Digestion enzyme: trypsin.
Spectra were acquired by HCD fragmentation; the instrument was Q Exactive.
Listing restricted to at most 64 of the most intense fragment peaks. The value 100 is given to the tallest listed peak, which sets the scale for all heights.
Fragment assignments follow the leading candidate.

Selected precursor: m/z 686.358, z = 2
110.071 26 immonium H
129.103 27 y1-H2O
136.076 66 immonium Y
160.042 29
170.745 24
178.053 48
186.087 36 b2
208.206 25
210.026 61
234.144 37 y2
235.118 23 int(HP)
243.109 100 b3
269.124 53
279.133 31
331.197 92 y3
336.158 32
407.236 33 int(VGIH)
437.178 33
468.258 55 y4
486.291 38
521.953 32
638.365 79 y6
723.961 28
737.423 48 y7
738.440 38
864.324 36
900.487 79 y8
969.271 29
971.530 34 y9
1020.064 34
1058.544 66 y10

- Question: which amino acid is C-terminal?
  Lysine, i.e. K.

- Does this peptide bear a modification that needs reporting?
  No, none to report.

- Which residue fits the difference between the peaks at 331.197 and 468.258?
  The interval measures 137.061 and matches histidine (H), residue mass 137.059.

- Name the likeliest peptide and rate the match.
  ANGASAYVGIHPSK
Estimated confidence: 0.99

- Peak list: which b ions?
  b2 and b3.

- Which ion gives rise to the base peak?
  It is b3 at m/z 243.109: the first 3 residues (ANG), charge 1+.

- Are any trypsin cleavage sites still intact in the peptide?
  None were missed.